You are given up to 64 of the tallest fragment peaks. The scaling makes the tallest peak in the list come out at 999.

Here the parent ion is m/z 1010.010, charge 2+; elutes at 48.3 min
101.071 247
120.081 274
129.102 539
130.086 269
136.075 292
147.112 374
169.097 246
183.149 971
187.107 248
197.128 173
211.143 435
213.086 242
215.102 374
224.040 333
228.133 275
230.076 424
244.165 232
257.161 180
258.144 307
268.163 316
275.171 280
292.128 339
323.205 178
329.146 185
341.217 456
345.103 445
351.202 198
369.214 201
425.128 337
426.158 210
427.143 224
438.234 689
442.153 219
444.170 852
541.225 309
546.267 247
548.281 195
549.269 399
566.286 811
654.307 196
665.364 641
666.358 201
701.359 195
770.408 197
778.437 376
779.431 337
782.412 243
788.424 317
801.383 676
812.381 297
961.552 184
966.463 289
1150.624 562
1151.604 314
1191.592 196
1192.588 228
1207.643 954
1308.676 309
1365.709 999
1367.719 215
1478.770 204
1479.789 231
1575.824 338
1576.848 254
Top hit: VDNDPIGTGPFQLVQYQK
Match probability: 99%
Mods: none; Calculated monoisotopic mass: 2018.0109 Da; Share of listed intensity explained: 76%; Measured neutral mass: 2018.005 Da; Residues whose order the peaks leave open: V1-D2, F11-Q12
Explained peaks: 101.07 = imm Q | 120.08 = imm F | 129.10 = y1-H2O | 130.09 = y1-NH3 | 136.08 = imm Y | 147.11 = y1 | 183.15 = internal PI-CO | 187.11 = a2 | 211.14 = internal PI | 213.09 = internal DP | 215.10 = b2 | 228.13 = internal VQ | 230.08 = internal DN | 257.16 = y2-H2O | 258.14 = y2-NH3 | 268.16 = internal PIG | 275.17 = y2 | 292.13 = internal QY | 329.15 = b3 | 341.22 = internal QLV | 345.10 = internal DND | 369.21 = internal PIGT | 426.16 = b4-H2O | 427.14 = b4-NH3 | 438.23 = y3 | 442.15 = internal DNDP | 444.17 = b4 | 541.23 = b5 | 548.28 = y4-H2O | 549.27 = y4-NH3 | 566.29 = y4 | 654.31 = b6 | 665.36 = y5 | 778.44 = y6 | 779.43 = y14-H2O++ | 788.42 = y14++ | 812.38 = b8 | 966.46 = b10 | 1150.62 = y9 | 1207.64 = y10 | 1308.68 = y11 | 1365.71 = y12 | 1575.82 = y14

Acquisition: Digestion: trypsin. The instrument was Q Exactive HF.